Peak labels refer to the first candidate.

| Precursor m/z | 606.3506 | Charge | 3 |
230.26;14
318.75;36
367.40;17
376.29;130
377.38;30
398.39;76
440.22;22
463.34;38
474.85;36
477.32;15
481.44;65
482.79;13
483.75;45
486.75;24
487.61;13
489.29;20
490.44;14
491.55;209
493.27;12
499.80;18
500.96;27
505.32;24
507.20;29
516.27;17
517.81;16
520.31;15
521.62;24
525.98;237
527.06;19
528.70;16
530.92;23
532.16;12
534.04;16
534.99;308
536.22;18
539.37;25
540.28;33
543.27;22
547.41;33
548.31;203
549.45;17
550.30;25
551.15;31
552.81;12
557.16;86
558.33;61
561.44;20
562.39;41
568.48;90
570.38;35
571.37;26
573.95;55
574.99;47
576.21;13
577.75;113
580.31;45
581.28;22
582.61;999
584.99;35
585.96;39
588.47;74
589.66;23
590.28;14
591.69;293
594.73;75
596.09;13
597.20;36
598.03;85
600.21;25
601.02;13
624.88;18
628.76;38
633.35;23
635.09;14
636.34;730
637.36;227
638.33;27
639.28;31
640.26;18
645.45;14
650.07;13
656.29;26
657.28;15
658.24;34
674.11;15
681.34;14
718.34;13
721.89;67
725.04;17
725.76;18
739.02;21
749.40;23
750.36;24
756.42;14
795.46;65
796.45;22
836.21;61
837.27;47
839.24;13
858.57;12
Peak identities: {"376.29": "y1 +K[TMT6plex]", "539.37": "y2 +Y", "636.34": "y3 +P", "749.40": "y4 +I", "543.27": "b3 +[TMT6plex]-VLT", "658.24": "b4 +D", "795.46": "b5 +H", "491.55": "b6^2+ +W", "534.99": "b7^2+ +S", "591.69": "b8^2+ +I", "525.98": "b7-H2O^2+", "582.61": "b8-H2O^2+", "377.38": "y1 M+1", "637.36": "y3 M+1", "796.45": "b5 M+1"}
Hits:
1) [TMT6plex]-VLTDHWSIPYK[TMT6plex] (very strong, 99%)
Mods: a TMT 6/10/11-plex tag on the N-terminus and a TMT 6/10/11-plex tag on K11
Calculated monoisotopic mass: 1816.0289 Da
Precursor error: +0.6 ppm
Intensity explained: 55%
Cleavages seen: 8 of 10
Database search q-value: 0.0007
Protein's organism: Homo sapiens
Neutral mass: 1816.030 Da
Stretches of unproven order: V1-T3

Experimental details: Sample from Homo sapiens. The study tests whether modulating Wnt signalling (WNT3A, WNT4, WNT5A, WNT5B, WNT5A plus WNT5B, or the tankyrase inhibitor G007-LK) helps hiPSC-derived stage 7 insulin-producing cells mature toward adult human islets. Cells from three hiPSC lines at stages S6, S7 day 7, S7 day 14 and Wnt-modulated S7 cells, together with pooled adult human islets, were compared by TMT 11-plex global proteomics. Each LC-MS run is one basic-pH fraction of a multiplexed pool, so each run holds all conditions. Sample conditions: run type: fraction series; material: hiPSC-derived pancreatic endocrine cells and adult pancreatic islets (mixed in TMT pool); extract: basic pH reversed-phase peptide fraction. Cleavage enzyme: trypsin. Peptides were fragmented with CID and the spectra were recorded on Orbitrap Fusion. Fragment masses are of low resolution, good to about 0.5 m/z.